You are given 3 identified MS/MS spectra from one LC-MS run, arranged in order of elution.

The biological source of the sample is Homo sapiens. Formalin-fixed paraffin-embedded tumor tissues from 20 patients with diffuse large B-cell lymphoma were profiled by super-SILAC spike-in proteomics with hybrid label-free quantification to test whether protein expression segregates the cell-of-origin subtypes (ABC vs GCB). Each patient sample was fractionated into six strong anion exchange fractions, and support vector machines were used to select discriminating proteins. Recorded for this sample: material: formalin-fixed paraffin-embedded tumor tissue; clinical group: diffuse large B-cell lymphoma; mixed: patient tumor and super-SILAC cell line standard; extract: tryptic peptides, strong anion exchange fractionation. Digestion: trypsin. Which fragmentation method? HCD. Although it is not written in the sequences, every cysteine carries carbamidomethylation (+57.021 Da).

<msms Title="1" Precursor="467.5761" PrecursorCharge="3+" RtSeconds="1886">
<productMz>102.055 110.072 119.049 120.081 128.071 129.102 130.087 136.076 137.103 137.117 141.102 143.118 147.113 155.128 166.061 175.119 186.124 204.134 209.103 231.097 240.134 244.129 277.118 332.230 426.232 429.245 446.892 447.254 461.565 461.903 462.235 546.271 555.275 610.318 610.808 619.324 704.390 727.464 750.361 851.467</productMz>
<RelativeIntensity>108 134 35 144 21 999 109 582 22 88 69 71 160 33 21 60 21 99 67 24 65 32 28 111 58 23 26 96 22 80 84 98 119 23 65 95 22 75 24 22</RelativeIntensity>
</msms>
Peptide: YKEEFEKN[Deamidated]KGK, secure, 99%
Share of listed intensity explained: 79%; Neutral mass: 1399.706 Da
Labelled peaks: y1 147.113 | y2 204.134 | y3 332.230 | y4 447.254 | y6 704.390 | y7 851.467 | y7(2+) 426.232 | y9(2+) 555.275 | y10(2+) 619.324 | y1-H2O 129.102 | y1-NH3 130.087 | y2-H2O 186.124 | y4-H2O 429.245 | y9-H2O(2+) 546.271 | y10-H2O(2+) 610.318 | y10-NH3(2+) 610.808 | precursor-H2O(3+) 461.565 | precursor-NH3(3+) 461.903 | internal KN[Deamidated] 244.129 | internal EF 277.118 | imm(E) 102.055 | imm(F) 120.081 | imm(Y) 136.076 | precursor-NH3(3+) M+1 462.235

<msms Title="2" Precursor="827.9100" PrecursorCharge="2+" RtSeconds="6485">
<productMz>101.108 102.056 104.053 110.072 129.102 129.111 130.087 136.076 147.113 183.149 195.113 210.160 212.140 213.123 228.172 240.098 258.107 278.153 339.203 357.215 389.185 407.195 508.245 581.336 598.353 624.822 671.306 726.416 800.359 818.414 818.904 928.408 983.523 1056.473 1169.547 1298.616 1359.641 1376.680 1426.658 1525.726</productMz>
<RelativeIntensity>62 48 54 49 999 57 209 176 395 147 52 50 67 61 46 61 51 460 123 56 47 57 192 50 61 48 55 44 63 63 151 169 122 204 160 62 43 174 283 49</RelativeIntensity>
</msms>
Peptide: KVEQLQQEYTEMK as its M+1 isotope, probable, 90%
Share of listed intensity explained: 90%; Neutral mass: 1653.805 Da (M+1 peak)
Labelled peaks: y1 147.113 | y2 278.153 | y3 407.195 | y4 508.245 | y5 671.306 | y6 800.359 | y7 928.408 | y8 1056.473 | y9 1169.547 | y11 1426.658 | y12 1525.726 | b2 228.172 | b3 357.215 | b5 598.353 | b6 726.416 | b8 983.523 | b11 1376.680 | y1-H2O 129.102 | y1-NH3 130.087 | y3-H2O 389.185 | b2-H2O 210.160 | b3-H2O 339.203 | b5-NH3 581.336 | b11-NH3 1359.641 | a1 101.108 | precursor-H2O(2+) 818.414 | precursor-NH3(2+) 818.904 | internal EQ-H2O 240.098 | internal EQ 258.107 | imm(E) 102.056 | imm(M) 104.053 | imm(Y) 136.076

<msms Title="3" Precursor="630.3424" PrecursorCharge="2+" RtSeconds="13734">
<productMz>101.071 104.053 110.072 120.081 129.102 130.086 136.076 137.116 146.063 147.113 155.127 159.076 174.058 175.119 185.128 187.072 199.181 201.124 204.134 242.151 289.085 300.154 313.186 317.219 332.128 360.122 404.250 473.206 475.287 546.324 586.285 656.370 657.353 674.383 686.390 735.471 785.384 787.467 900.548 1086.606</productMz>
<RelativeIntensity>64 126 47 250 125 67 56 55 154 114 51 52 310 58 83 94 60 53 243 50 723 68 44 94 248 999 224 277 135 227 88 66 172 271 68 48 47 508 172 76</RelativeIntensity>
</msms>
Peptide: [Acetyl]-MDALLQAASLGK, probable, 90%
Share of listed intensity explained: 90%; Neutral mass: 1258.670 Da
Labelled peaks: y1 147.113 | y2 204.134 | y3 317.219 | y4 404.250 | y5 475.287 | y6 546.324 | y7 674.383 | y8 787.467 | y9 900.548 | y11 1086.606 | b1 174.058 | b2 289.085 | b3 360.122 | b4 473.206 | b5 586.285 | b7 785.384 | y1-H2O 129.102 | y1-NH3 130.086 | y7-H2O 656.370 | y7-NH3 657.353 | a1 146.063 | a3 332.128 | internal AS 159.076 | internal AL 185.128 | internal DA 187.072 | internal SL 201.124 | internal LQ 242.151 | internal DAL 300.154 | internal LQA 313.186 | imm(Q) 101.071 | imm(M) 104.053